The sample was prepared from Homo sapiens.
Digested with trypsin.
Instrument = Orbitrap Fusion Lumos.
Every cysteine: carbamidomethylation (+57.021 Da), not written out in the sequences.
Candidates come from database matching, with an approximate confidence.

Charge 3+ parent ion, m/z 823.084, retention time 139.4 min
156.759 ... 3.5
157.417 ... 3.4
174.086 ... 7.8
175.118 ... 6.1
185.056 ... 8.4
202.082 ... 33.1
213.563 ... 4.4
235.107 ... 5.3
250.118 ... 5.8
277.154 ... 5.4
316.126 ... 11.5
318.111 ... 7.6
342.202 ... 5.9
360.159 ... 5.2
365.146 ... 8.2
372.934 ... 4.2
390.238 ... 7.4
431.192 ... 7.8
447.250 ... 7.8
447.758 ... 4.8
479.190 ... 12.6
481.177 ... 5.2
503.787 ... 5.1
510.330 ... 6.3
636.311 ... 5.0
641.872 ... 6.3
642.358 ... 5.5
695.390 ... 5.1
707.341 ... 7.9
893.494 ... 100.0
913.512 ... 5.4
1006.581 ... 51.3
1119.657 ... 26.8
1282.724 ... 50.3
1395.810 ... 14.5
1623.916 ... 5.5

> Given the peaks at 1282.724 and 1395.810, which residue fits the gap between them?
The step is 113.086; leucine or isoleucine (L/I) has residue mass 113.084 and matches it.

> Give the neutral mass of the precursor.
Neutral mass: 2466.230 Da; formula: (m/z − 1.00728) × 3.

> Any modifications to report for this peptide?
None to report.

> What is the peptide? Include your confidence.
1. NSNYYAMDLLYILPTHIQAAR [99%]

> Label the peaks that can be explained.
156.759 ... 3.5 [none]
157.417 ... 3.4 [none]
174.086 ... 7.8 [a2]
175.118 ... 6.1 [y1]
185.056 ... 8.4 [b2-NH3]
202.082 ... 33.1 [b2]
213.563 ... 4.4 [none]
235.107 ... 5.3 [internal YA]
250.118 ... 5.8 [none]
277.154 ... 5.4 [internal LY]
316.126 ... 11.5 [b3]
318.111 ... 7.6 [internal AMD]
342.202 ... 5.9 [internal DLL]
360.159 ... 5.2 [internal MDL]
365.146 ... 8.2 [internal SNY]
372.934 ... 4.2 [none]
390.238 ... 7.4 [internal LLY]
431.192 ... 7.8 [internal AMDL]
447.250 ... 7.8 [y8^2+]
447.758 ... 4.8 [none]
479.190 ... 12.6 [b4]
481.177 ... 5.2 [internal YAMD]
503.787 ... 5.1 [y9^2+]
510.330 ... 6.3 [none]
636.311 ... 5.0 [none]
641.872 ... 6.3 [y11^2+]
642.358 ... 5.5 [none]
695.390 ... 5.1 [y6]
707.341 ... 7.9 [none]
893.494 ... 100.0 [y8]
913.512 ... 5.4 [y16^2+]
1006.581 ... 51.3 [y9]
1119.657 ... 26.8 [y10]
1282.724 ... 50.3 [y11]
1395.810 ... 14.5 [y12]
1623.916 ... 5.5 [y14]